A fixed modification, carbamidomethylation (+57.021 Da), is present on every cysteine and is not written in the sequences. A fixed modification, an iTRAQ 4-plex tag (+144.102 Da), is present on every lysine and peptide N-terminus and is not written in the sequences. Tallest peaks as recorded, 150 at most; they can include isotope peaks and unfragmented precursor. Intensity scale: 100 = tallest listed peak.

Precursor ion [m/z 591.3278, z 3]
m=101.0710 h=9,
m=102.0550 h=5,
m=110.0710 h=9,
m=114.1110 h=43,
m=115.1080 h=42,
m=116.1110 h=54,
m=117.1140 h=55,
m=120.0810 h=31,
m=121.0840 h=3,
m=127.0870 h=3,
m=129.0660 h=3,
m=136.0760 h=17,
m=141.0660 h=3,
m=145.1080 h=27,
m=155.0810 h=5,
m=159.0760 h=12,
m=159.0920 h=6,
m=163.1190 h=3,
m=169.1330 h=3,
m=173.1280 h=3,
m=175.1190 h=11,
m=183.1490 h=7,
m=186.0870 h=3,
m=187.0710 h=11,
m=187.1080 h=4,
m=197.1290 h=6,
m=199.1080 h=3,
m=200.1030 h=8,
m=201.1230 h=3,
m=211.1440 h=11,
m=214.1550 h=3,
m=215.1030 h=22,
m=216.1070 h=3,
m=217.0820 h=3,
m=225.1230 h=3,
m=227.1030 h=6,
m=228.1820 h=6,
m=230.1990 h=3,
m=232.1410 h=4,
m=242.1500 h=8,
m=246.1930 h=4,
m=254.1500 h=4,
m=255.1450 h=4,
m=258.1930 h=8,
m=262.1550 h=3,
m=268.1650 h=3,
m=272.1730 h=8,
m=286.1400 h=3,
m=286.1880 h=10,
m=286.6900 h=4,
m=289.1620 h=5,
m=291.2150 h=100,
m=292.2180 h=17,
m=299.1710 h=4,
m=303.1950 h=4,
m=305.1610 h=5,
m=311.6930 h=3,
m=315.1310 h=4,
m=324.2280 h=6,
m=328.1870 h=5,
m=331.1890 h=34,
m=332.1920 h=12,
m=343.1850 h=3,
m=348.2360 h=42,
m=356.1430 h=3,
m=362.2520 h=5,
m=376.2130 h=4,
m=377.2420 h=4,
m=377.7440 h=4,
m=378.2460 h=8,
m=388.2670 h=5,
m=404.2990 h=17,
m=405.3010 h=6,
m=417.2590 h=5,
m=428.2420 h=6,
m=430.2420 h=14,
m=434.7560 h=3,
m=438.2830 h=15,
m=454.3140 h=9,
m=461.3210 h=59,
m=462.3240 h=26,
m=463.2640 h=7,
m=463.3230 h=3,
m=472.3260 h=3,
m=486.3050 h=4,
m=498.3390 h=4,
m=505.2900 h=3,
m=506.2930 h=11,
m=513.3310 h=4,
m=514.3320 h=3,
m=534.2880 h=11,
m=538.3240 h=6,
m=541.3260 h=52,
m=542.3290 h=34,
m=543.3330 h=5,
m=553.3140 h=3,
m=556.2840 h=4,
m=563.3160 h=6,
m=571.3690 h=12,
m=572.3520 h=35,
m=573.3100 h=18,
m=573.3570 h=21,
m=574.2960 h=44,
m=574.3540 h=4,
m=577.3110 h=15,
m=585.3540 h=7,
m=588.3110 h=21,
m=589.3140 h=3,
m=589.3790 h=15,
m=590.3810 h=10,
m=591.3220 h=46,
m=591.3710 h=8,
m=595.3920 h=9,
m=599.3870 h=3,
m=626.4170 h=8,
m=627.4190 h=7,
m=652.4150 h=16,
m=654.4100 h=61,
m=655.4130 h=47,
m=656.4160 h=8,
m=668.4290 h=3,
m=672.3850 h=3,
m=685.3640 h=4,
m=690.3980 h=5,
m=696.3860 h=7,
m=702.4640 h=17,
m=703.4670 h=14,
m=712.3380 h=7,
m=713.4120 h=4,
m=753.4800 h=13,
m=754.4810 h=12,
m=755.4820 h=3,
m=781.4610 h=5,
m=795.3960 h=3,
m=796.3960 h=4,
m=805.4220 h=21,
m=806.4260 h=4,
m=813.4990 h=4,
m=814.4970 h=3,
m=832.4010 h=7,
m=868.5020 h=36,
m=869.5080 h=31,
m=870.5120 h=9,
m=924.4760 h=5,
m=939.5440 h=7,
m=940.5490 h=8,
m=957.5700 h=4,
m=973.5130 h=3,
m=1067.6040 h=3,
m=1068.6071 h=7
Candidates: {"IGDFIDVSEGPLIPR": "99%"}
Modifications: only the fixed ones
Molecular formula: C78[13C]3H130N19[15N]O24
Calculated mass: 1770.9638 Da
Precursor error: -1.2 ppm
Explained intensity: 26%
Bonds covered: 12 of 14
Protein match: Large ribosomal subunit protein mL39 (Mrpl39, Q9JKF7)
Observed mass: 1770.962 Da
Order not fixed by the main ion series: G2-D3
Explained peaks: [(117.1140, "tag reporter"), (116.1110, "tag reporter"), (114.1110, "tag reporter"), (115.1080, "tag reporter"), (868.5020, "y8"), (869.5080, "y8 isotope"), (120.0810, "immonium F"), (145.1080, "whole tag"), (805.4220, "b6"), (652.4150, "y6"), (577.3110, "b4"), (430.2420, "b3"), (175.1190, "y1"), (870.5120, "y8 2nd isotope"), (595.3920, "y5"), (272.1730, "y2"), (258.1930, "b1"), (690.3980, "b5"), (781.4610, "y7"), (102.0550, "immonium E"), (498.3390, "y4"), (806.4260, "b6 isotope"), (255.1450, "y2-NH3"), (672.3850, "b5-H2O"), (973.5130, "b8-H2O"), (230.1990, "a1"), (434.7560, "y8^2"), (121.0840, "immonium F isotope")]

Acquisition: The sample was taken from Mus musculus. Sample details: material: sperm; itraq mix: Cmtm4 knockout and wild type. Proteolysis was carried out with trypsin. The peptides were measured on Q Exactive.